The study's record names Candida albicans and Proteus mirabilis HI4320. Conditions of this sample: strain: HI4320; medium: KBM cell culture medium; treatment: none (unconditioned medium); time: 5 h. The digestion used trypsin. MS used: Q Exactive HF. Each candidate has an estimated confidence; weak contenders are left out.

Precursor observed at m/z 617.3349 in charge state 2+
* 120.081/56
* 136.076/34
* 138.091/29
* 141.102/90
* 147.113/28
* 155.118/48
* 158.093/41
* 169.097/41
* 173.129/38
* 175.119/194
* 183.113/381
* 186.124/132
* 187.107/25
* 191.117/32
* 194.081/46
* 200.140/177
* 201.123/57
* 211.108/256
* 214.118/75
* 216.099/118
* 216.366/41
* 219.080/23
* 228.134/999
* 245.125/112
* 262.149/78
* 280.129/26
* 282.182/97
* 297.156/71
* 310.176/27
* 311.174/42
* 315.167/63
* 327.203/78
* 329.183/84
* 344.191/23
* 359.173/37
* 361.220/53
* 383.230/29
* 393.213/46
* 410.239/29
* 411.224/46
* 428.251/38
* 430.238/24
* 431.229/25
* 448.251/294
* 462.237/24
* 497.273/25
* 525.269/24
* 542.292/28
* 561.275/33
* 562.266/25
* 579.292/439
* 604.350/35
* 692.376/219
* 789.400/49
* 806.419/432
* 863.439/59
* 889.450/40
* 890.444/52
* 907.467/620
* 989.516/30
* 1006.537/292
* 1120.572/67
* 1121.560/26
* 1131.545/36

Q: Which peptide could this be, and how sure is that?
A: LNVTNLMSVSR (very high)

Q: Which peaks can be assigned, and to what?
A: 158.093 -> y1-NH3 | 169.097 -> SV-H2O internal | 173.129 -> VT-CO internal | 175.119 -> y1 | 183.113 -> VT-H2O internal | 186.124 -> NV-CO internal | 187.107 -> SV internal | 200.140 -> a2 | 201.123 -> VT internal | 211.108 -> b2-NH3 | 214.118 -> NV internal | 216.099 -> TN internal | 219.080 -> MS internal | 228.134 -> b2 | 245.125 -> y2-NH3 | 262.149 -> y2 | 297.156 -> NVT-H2O internal | 310.176 -> b3-NH3 | 311.174 -> TNL-H2O internal | 315.167 -> NVT internal | 327.203 -> b3 | 329.183 -> TNL internal | 344.191 -> y3-NH3 | 359.173 -> NLM internal | 361.220 -> y3 | 410.239 -> b4-H2O | 411.224 -> b4-NH3 | 428.251 -> b4 | 430.238 -> y4-H2O | 431.229 -> y4-NH3 | 448.251 -> y4 | 525.269 -> b5-NH3 | 542.292 -> b5 | 562.266 -> y5-NH3 | 579.292 -> y5 | 692.376 -> y6 | 789.400 -> y7-NH3 | 806.419 -> y7 | 889.450 -> y8-H2O | 890.444 -> y8-NH3 | 907.467 -> y8 | 989.516 -> y9-NH3 | 1006.537 -> y9 | 1120.572 -> y10

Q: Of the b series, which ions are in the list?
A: b2, b3, b4 and b5.

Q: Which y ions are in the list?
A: y1, y2, y3, y4, y5, y6, y7, y8, y9 and y10.

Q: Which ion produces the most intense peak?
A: The peak at m/z 228.134 belongs to b2, i.e. the first 2 residues (LN), charge 1+.

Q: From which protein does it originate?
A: Aspartate-semialdehyde dehydrogenase (usg, B4EZF8, Proteus mirabilis), residues 153 to 163.